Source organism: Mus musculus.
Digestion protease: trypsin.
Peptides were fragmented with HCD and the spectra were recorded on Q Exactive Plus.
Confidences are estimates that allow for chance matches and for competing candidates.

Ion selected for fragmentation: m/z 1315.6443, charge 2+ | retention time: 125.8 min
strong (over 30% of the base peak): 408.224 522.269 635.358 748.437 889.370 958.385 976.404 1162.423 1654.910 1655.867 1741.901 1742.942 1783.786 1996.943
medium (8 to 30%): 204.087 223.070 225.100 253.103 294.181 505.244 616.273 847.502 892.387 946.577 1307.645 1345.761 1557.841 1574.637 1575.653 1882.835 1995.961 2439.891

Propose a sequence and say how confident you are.
IYSHDGTDSPPDANDVVVILNNFK
Estimated probability: 0.99

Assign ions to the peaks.
y15 (1654.910); y5 (635.358); y6 (748.437); b9 (976.404); b8 (889.370); y4 (522.269); b9-H2O (958.385); y3 (408.224); b17 (1783.786); y16 (1741.901); y12 (1345.761); y7 (847.502); y4-NH3 (505.244); y14 (1557.841); b5 (616.273); y2 (294.181); b19 (1995.961); b17^2+ (892.387); b18 (1882.835); y8 (946.577); SH internal (225.100)

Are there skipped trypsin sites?
None present.

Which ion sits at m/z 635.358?
m/z 635.358 represents y5, namely the last 5 residues (LNNFK), charge 1+.

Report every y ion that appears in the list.
y2, y3, y4, y5, y6, y7, y8, y12, y14, y15 and y16.

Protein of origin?
UDP-glucose:glycoprotein glucosyltransferase 1 (Uggt1, Q6P5E4), residues 1178 to 1201.